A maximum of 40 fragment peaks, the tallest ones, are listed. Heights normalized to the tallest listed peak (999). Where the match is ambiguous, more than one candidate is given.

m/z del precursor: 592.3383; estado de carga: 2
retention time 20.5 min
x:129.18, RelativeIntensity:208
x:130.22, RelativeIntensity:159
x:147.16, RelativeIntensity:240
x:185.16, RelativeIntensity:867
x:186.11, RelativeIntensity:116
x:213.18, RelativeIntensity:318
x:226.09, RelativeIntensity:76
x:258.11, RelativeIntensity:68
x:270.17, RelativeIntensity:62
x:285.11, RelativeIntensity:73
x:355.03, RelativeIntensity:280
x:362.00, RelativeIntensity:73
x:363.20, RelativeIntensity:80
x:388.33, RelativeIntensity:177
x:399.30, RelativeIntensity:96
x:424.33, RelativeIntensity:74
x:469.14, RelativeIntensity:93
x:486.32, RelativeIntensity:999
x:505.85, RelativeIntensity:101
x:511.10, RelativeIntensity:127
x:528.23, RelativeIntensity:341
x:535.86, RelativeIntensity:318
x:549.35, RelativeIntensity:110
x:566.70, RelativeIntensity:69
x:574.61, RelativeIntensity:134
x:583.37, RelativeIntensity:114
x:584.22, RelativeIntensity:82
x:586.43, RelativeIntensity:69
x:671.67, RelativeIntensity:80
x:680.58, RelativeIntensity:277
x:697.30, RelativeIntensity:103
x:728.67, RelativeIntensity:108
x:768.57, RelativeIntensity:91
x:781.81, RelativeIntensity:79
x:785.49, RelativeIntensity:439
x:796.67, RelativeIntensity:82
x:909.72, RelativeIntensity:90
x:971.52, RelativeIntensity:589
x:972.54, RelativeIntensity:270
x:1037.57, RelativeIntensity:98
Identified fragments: y1-H2O+ = 129.18; y1+ = 147.16; a2+ = 185.16; b2+ = 213.18; y2-NH3+ = 258.11; b3+ = 270.17; y3+ = 388.33; b4+ = 399.30; y9++ or y4-NH3+ = 486.32; y10++ = 535.86; prec-H2O++ = 583.37; y6+ = 728.67; y7+ = 785.49; y9+ = 971.52; y9+ M+1 = 972.54; b10+ = 1037.57
Candidate: LVGEGPKDLQK [secure]
PTMs: none; Molecular formula: C52H90N14O17; Monoisotopic mass: 1182.6608 Da; Precursor mass error: +1.0 ppm; Share of listed intensity explained: 63%; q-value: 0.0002; Precursor neutral mass: 1182.662 Da; Order not fixed by the main ion series: P6-D8, L9-Q10

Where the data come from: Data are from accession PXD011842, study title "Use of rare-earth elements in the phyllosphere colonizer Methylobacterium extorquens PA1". The analysed material came from Methylorubrum extorquens PA1. The digesting enzyme was trypsin. Fragment spectra were generated by HCD and measured on Orbitrap Fusion. Fragment m/z values are accurate only to about 0.5.